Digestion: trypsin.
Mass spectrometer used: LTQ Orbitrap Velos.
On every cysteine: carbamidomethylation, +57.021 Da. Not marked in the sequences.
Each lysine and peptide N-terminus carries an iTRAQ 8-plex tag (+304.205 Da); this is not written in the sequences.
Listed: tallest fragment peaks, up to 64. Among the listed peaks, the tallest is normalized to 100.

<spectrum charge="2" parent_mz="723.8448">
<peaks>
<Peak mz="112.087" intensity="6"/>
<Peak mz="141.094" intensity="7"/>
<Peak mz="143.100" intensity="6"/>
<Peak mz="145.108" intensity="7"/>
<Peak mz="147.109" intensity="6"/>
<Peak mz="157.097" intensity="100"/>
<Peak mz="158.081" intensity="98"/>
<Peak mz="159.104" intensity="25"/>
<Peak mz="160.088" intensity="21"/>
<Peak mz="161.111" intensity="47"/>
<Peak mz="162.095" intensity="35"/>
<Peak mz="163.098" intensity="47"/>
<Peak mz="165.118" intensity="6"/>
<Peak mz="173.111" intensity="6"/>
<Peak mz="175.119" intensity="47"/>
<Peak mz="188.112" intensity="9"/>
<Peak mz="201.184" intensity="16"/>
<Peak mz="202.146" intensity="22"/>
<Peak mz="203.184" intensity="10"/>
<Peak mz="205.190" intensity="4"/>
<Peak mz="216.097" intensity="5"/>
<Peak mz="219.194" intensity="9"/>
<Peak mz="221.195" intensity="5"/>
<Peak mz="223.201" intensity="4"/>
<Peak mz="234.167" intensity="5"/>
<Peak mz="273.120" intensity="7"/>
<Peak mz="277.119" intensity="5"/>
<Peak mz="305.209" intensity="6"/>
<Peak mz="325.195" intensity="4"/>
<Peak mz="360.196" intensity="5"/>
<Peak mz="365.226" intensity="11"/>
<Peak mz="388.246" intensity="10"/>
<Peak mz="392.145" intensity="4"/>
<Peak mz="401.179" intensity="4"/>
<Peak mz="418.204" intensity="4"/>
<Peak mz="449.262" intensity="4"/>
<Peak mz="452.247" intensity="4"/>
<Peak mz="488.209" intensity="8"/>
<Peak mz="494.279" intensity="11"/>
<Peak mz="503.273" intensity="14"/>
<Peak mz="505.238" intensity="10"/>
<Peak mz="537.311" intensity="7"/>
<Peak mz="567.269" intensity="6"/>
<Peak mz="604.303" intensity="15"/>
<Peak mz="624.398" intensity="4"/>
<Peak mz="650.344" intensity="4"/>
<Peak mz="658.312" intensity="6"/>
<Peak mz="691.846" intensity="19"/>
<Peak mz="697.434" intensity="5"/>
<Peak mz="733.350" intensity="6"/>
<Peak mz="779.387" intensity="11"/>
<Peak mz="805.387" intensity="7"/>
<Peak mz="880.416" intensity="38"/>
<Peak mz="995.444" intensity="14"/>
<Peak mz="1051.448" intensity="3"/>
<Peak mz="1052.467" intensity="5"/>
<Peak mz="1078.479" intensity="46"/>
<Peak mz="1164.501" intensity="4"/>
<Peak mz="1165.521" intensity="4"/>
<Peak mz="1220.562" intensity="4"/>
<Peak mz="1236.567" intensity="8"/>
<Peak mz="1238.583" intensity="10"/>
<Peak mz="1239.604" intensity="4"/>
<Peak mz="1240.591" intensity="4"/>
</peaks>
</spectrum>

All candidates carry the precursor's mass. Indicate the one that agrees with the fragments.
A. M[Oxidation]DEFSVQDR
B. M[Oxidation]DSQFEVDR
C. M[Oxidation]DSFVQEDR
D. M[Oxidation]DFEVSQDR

The answer is D.

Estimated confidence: almost certain, 99%
Peak assignments: [(175.119, "y1"), (418.204, "y3"), (505.238, "y4"), (604.303, "y5"), (733.350, "y6"), (880.416, "y7"), (995.444, "y8"), (452.247, "b1"), (567.269, "b2"), (273.120, "y2-17"), (401.179, "y3-17"), (488.209, "y4-17"), (503.273, "b2-64"), (650.344, "b3-64"), (779.387, "b4-64"), (691.846, "p-64^2"), (112.087, "immonium R-17")]